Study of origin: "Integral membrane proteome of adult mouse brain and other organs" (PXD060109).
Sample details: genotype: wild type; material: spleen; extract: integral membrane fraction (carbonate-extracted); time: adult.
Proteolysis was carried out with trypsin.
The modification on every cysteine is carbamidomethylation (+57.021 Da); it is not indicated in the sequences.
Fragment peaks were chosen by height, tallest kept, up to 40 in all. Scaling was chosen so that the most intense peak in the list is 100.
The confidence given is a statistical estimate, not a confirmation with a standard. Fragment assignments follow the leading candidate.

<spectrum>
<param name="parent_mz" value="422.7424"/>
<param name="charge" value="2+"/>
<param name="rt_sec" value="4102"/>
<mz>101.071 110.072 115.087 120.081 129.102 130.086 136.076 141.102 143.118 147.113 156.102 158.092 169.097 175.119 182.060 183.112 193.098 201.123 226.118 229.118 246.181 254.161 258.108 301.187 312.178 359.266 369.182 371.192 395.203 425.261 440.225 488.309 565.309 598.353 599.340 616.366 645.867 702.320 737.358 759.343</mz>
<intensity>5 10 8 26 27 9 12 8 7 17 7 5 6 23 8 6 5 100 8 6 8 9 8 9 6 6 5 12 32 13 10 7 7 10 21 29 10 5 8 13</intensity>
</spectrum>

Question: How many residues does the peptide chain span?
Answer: 7 amino acid residues.

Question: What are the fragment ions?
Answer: 147.113: y1 +K | 246.181: y2 +V | 359.266: y3 +L | 488.309: y4 +E | 616.366: y5 +Q | 229.118: b2 +DI | 129.102: y1-18 | 130.086: y1-17 | 598.353: y5-18 | 599.340: y5-17 | 201.123: a2 | 258.108: int(QE) | 371.192: int(IQE) | 101.071: immonium Q

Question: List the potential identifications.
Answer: DIQELVK (prob. 0.99)
Likely also present: RPEGFDGLGYR [z=3] - 175.119: y1 | 254.161: b2 | 395.203: y3 | 440.225: b4 | 565.309: y5 | 702.320: b6 | 759.343: b7